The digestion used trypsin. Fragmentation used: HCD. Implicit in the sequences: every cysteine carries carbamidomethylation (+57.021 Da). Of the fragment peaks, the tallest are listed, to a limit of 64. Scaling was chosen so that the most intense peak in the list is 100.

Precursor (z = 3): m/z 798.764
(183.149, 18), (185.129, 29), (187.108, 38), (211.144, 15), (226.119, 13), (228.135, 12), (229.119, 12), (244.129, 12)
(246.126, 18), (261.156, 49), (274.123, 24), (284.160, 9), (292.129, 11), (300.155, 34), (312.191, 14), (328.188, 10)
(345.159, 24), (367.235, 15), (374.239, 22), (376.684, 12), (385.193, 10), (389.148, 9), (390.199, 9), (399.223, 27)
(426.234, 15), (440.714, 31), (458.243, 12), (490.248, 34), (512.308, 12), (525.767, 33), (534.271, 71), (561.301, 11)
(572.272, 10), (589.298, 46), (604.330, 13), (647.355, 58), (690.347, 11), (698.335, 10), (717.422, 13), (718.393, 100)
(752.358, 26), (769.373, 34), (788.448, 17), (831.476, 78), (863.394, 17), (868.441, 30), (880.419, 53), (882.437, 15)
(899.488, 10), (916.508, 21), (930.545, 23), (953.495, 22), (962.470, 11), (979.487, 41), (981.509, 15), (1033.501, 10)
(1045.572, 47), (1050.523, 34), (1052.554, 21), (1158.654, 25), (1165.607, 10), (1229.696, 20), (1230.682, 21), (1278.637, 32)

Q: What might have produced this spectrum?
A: SVPLTNYYQVALDVLALCINK, almost certain

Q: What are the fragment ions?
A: 261.156 y2+; 374.239 y3+; 534.271 y4+; 647.355 y5+; 718.393 y6+; 831.476 y7+; 930.545 y8+; 1045.572 y9+; 1158.654 y10+; 1229.696 y11+; 187.108 b2+; 284.160 b3+; 244.129 y2-NH3+; 300.155 ALD internal; 312.191 PLT internal; 328.188 LDV internal; 345.159 ALC internal; 399.223 VALD internal; 426.234 PLTN internal; 458.243 LALC internal; 589.298 PLTNY internal; 752.358 PLTNYY internal

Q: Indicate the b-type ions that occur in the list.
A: b2 and b3.

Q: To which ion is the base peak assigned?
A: The peak at m/z 718.393 comes from y6+, that is, the last 6 residues (ALCINK), charge 1+.

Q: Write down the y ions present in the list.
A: y2, y3, y4, y5, y6, y7, y8, y9, y10 and y11.